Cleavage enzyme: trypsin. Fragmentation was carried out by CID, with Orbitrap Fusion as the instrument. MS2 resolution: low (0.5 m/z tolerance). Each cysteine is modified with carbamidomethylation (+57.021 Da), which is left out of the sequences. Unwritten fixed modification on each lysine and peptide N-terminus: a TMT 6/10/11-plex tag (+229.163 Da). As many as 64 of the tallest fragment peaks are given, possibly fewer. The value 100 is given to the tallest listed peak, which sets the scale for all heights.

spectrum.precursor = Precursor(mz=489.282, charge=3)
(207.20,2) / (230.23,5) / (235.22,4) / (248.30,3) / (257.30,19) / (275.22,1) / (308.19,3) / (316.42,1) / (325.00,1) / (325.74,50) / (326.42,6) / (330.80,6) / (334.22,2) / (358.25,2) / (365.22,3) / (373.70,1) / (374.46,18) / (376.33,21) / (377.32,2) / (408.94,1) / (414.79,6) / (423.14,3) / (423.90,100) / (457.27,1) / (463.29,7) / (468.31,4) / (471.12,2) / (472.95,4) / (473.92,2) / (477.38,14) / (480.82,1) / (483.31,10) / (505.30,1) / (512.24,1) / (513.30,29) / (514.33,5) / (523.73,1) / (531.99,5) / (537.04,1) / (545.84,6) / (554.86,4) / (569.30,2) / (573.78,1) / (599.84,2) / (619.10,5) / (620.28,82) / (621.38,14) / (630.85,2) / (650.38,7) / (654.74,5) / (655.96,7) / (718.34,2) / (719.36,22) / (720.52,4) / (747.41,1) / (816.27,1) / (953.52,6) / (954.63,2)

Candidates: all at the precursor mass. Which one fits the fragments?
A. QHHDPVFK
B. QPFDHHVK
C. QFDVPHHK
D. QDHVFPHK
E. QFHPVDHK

C - QFDVPHHK. Matched b and y ion counts: 11 for A, 4 for B, 18 for C, 9 for D and 10 for E.

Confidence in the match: high
Assigned peaks:
257.30  y2^2+
325.74  y3^2+
374.46  y4^2+
376.33  y1
377.32  y1 13C
423.90  y5^2+
468.31  b6-H2O^2+
477.38  b6^2+ or a2
483.31  precursor-H2O^3+
513.30  y2
514.33  y2 13C
554.86  y7^2+
620.28  b3
621.38  b3 13C
650.38  y3
719.36  b4
720.52  b4 13C
747.41  y4
953.52  b6
954.63  b6 13C